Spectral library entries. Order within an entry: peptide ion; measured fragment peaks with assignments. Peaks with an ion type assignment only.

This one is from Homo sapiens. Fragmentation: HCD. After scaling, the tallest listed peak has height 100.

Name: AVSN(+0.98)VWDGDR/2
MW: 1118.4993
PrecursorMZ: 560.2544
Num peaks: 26
143.117 60 a2
158.092 1 y1-NH3
159.091 3 immonium W
171.112 26 b2
175.071 1 int SN(+0.98)-CO
175.118 13 y1
187.106 2 int VS
203.065 4 int SN(+0.98)
258.142 3 b3
284.123 2 int VSN(+0.98)-H2O
286.154 1 int VW
302.134 7 int VSN(+0.98)
330.137 1 y3-NH3
347.166 33 y3
355.160 5 b4-H2O
373.170 12 b4
445.167 2 y4-NH3
454.229 1 b5-H2O
462.191 16 y4
472.236 2 b5
631.244 3 y5-NH3
648.270 57 y5
747.338 31 y6
862.365 18 y7
931.383 3 y8-H2O
949.397 100 y8
Estimated confidence: 99%